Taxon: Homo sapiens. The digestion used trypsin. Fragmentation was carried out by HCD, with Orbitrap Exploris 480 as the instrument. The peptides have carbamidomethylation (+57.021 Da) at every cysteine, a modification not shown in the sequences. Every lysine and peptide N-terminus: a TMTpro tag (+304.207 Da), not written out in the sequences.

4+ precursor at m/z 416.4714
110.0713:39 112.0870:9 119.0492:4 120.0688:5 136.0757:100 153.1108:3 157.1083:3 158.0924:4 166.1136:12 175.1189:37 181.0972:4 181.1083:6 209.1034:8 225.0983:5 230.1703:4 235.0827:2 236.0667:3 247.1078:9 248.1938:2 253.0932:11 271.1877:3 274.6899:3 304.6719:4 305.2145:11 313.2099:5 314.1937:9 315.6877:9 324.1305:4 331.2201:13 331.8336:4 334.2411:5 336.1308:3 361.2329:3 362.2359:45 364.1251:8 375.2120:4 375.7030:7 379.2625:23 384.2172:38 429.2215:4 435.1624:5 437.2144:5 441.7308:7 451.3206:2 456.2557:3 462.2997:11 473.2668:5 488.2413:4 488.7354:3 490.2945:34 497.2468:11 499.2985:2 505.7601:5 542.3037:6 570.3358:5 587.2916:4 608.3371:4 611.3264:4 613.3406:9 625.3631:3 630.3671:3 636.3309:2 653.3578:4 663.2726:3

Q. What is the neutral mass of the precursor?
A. From (m/z − 1.00728) × 4 we get 1661.856 Da.

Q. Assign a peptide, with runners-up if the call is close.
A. GQYQDHAIDRR
Confidence in the match: firm

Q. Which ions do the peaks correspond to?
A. imm(H) at 110.0713 | imm(R-NH3) at 112.0870 | imm(Y) at 136.0757 | y1-H2O at 157.1083 | y1-NH3 at 158.0924 | y2 2+ at 166.1136 | y1 at 175.1189 | internal HA-CO at 181.1083 | internal HA at 209.1034 | internal DH-CO at 225.0983 | internal DH at 253.0932 | tag ion at 305.2145 | y2-H2O at 313.2099 | y2-NH3 at 314.1937 | y5 2+ at 315.6877 | internal DHA at 324.1305 | y2 at 331.2201 | a1 at 334.2411 | b1 at 362.2359 | y6-H2O 2+ at 375.2120 | y6-NH3 2+ at 375.7030 | y6 2+ at 384.2172 | y3-NH3 at 429.2215 | internal DHAI at 437.2144 | y7 2+ at 441.7308 | internal AIDR at 456.2557 | a2 at 462.2997 | b2-NH3 at 473.2668 | b2 at 490.2945 | y8-NH3 2+ at 497.2468 | y8 2+ at 505.7601 | y4-NH3 at 542.3037 | y9 2+ at 587.2916 | y5-NH3 at 613.3406 | a3 at 625.3631 | y5 at 630.3671 | b3-NH3 at 636.3309 | b3 at 653.3578

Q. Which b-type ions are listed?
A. b1, b2 and b3.